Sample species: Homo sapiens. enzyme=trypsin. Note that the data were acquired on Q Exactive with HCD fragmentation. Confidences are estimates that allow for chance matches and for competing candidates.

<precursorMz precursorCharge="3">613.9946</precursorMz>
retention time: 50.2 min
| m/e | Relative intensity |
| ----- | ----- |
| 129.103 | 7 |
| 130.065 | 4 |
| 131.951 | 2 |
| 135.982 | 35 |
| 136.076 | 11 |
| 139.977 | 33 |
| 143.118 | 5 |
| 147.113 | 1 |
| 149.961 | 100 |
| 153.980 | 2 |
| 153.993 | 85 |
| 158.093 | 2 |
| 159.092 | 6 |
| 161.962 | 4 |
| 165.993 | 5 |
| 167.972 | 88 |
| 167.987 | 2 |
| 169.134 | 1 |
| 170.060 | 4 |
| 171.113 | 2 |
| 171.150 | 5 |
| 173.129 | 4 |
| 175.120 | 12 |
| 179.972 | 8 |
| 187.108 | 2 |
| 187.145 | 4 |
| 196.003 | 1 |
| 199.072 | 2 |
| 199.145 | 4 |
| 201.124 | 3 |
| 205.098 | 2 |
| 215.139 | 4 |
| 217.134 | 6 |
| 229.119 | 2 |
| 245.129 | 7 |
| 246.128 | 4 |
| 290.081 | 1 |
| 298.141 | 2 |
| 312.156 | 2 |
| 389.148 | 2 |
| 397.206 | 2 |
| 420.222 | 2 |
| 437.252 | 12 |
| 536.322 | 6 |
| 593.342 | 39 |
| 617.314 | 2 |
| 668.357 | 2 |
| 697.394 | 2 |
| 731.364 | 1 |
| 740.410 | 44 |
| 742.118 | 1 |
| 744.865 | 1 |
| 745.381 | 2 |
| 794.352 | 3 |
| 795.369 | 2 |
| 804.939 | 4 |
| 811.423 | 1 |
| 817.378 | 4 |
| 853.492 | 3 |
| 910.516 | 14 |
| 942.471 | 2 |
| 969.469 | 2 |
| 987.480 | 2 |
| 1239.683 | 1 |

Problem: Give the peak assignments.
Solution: y_1 +R (175.120), y_3 +YV (437.252), y_4 +V (536.322), y_5 +G (593.342), y_6 +F (740.410), y_7 +I (853.492), y_8 +G (910.516), y_11 +SEL (1239.683), b_2 +VV (199.145), b_7 (817.378), b_9 +LG (987.480), y_1-NH3 (158.093), y_3-NH3 (420.222), b_9-H2O (969.469), a_2 (171.150), int VQ(deam)C(cam) (389.148), Imm-Y (136.076)

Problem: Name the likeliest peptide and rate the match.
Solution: {"VVQ(deam)C(cam)ISELGIFGVYVR": 0.95}